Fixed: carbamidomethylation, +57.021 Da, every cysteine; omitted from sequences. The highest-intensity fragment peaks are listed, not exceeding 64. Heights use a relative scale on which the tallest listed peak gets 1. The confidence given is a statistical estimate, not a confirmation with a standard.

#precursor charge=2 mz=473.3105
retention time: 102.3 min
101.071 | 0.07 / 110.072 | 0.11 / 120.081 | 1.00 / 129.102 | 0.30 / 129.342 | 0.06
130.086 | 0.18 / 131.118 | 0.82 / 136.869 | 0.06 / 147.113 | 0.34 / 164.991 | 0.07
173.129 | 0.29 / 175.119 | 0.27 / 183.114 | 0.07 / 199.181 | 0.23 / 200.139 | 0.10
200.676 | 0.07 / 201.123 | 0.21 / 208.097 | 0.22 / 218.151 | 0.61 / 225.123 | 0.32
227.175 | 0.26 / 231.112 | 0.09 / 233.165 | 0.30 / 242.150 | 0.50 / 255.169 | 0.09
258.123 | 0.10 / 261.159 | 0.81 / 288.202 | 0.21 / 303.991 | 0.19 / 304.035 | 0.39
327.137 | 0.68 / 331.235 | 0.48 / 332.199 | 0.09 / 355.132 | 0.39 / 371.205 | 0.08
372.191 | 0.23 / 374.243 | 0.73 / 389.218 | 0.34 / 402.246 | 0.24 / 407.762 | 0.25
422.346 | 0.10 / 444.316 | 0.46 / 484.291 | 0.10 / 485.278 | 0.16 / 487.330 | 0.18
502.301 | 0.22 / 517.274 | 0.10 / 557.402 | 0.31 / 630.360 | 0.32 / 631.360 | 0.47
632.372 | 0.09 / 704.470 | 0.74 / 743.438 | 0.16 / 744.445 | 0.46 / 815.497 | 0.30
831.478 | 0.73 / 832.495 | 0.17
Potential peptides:
1. IQFILIAK [99%]
Modifications: none
Elemental formula: C47H80N10O10
Precursor error: +0.6 ppm
Explained intensity: 47%
Bonds covered: 6 of 7
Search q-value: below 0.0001
Source protein: DNA polymerase III subunit delta (holB, A0AAI8MLP1)
Organism: Helicobacter cinaedi
Neutral mass: 944.606 Da
Order taken from the database: I1-Q2
Fragment assignments:
101.071 | 0.07 = imm. Q / 110.072 | 0.11 = unassigned / 120.081 | 1.00 = imm. F / 129.102 | 0.30 = y1-H2O / 129.342 | 0.06 = unassigned
130.086 | 0.18 = y1-NH3 / 131.118 | 0.82 = unassigned / 136.869 | 0.06 = unassigned / 147.113 | 0.34 = y1 / 164.991 | 0.07 = unassigned
173.129 | 0.29 = unassigned / 175.119 | 0.27 = unassigned / 183.114 | 0.07 = unassigned / 199.181 | 0.23 = unassigned / 200.139 | 0.10 = y2-H2O
200.676 | 0.07 = unassigned / 201.123 | 0.21 = y2-NH3 / 208.097 | 0.22 = unassigned / 218.151 | 0.61 = y2 / 225.123 | 0.32 = b2-NH3
227.175 | 0.26 = unassigned / 231.112 | 0.09 = unassigned / 233.165 | 0.30 = unassigned / 242.150 | 0.50 = b2 / 255.169 | 0.09 = unassigned
258.123 | 0.10 = unassigned / 261.159 | 0.81 = unassigned / 288.202 | 0.21 = unassigned / 303.991 | 0.19 = unassigned / 304.035 | 0.39 = unassigned
327.137 | 0.68 = unassigned / 331.235 | 0.48 = y3 / 332.199 | 0.09 = unassigned / 355.132 | 0.39 = unassigned / 371.205 | 0.08 = b3-H2O
372.191 | 0.23 = b3-NH3 / 374.243 | 0.73 = internal FIL / 389.218 | 0.34 = b3 / 402.246 | 0.24 = unassigned / 407.762 | 0.25 = unassigned
422.346 | 0.10 = unassigned / 444.316 | 0.46 = y4 / 484.291 | 0.10 = b4-H2O / 485.278 | 0.16 = b4-NH3 / 487.330 | 0.18 = internal FILI
502.301 | 0.22 = b4 / 517.274 | 0.10 = unassigned / 557.402 | 0.31 = y5 / 630.360 | 0.32 = unassigned / 631.360 | 0.47 = unassigned
632.372 | 0.09 = unassigned / 704.470 | 0.74 = y6 / 743.438 | 0.16 = unassigned / 744.445 | 0.46 = unassigned / 815.497 | 0.30 = y7-NH3
831.478 | 0.73 = unassigned / 832.495 | 0.17 = unassigned

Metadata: Sample source (organism): Helicobacter cinaedi CCUG 18818 = ATCC BAA-847. Proteome of Helicobacter cinaedi strain BAA-847 was profiled under standard culture conditions and after 24 h infection of M1-type macrophages derived from donor blood, to find proteins linked to pathogenicity and foam cell formation. Conditions of this sample: strain: ATCC BAA-847. Cleaved with trypsin. Mass spectrometer: Q Exactive HF.